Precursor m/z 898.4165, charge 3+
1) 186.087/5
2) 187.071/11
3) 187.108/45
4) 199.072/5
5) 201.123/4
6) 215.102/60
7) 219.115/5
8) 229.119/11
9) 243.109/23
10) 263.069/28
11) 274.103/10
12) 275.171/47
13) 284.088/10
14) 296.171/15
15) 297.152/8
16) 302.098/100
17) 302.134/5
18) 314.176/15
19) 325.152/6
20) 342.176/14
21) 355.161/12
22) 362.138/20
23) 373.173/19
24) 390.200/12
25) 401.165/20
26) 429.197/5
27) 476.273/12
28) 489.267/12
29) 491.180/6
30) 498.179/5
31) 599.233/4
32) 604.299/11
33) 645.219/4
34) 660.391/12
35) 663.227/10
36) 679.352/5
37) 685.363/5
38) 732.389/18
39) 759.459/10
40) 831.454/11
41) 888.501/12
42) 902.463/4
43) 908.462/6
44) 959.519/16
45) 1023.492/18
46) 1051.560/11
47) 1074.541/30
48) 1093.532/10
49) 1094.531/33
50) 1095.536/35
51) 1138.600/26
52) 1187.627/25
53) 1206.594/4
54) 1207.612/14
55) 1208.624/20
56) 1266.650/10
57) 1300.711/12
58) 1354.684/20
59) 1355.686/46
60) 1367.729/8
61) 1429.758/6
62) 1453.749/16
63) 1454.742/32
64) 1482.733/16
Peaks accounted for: 275.171 (y3) | 390.200 (y4) | 489.267 (y5) | 604.299 (y6) | 732.389 (y7) | 831.454 (y8) | 959.519 (y9) | 1074.541 (y10) | 1187.627 (y11) | 1300.711 (y12) | 1429.758 (y13) | 302.098 (b3) | 401.165 (b4) | 663.227 (b6) | 201.123 (y2-NH3) | 373.173 (y4-NH3) | 284.088 (b3-H2O) | 498.179 (b5-H2O) | 599.233 (b6-CH4SO) | 645.219 (b6-H2O) | 274.103 (a3) | 362.138 (VDM[+15.9949] internal) | 491.180 (EVDM[+15.9949] internal)
Match: N[+0.9840]GEVDM[+15.9949]VETGSQELIDQVKDVDGAK
Assignment confidence: 98%
Not ruled out: n/a
Formula: C110H181N29O47S
Theoretical neutral mass: 2692.2385 Da
Precursor mass error: -4.0 ppm
Precursor neutral mass: 2692.228 Da
Residues the ladder does not order: N1-E3, D5-M6, V7-Q12, G23-K25

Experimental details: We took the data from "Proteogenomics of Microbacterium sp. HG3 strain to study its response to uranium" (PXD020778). This sample is of Microbacterium sp. origin. Sample details: strain: HG3. The proteins underwent trypsin digestion. Tandem mass spectra were obtained on Q Exactive HF.